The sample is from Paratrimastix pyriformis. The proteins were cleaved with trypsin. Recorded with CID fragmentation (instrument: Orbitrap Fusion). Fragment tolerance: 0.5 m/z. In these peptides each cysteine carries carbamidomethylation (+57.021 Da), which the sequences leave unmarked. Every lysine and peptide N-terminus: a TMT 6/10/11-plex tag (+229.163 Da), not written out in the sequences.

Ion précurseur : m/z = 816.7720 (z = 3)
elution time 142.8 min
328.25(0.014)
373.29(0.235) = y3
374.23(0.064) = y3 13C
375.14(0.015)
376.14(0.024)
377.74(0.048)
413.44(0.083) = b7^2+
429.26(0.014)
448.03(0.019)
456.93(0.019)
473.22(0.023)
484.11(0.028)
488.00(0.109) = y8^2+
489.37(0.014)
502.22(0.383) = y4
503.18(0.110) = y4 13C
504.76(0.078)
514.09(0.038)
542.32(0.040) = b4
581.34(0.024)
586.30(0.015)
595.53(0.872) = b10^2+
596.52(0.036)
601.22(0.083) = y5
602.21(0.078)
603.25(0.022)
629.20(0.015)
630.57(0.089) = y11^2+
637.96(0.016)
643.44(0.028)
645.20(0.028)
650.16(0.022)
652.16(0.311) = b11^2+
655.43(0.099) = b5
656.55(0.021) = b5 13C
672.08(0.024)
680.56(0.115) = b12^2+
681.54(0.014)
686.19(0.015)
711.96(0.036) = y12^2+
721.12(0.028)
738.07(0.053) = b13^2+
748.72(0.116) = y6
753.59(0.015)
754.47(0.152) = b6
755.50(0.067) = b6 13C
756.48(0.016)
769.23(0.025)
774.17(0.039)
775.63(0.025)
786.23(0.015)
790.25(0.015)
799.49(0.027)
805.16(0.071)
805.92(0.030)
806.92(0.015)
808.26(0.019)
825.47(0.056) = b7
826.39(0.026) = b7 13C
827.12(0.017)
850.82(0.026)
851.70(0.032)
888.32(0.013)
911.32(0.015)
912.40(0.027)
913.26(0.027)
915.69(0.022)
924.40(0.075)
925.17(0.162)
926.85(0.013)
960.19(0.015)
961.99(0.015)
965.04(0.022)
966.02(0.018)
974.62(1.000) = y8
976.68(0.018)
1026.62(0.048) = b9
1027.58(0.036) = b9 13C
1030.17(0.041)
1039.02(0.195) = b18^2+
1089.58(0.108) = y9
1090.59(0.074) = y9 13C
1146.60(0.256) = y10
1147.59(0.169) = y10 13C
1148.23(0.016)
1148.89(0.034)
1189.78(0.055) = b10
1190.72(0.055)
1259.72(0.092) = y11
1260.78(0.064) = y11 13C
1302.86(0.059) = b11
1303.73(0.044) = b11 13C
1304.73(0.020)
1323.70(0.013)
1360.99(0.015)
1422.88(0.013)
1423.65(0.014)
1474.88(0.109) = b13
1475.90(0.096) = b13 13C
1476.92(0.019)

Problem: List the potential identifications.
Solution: AGALLVASNYIGDPEFVEPTR
Estimated confidence: 99%

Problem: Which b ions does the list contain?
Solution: b4, b5, b6, b7, b9, b10, b11, b12, b13 and b18.

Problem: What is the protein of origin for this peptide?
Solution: Purine nucleoside phosphorylase DeoD-type (PAPYR_8343, A0ABQ8UCD8), residues 210 to 230.

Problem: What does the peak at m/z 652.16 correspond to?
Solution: m/z 652.16 is labelled b11^2+, which refers to the first 11 residues (AGALLVASNYI), charge 2+.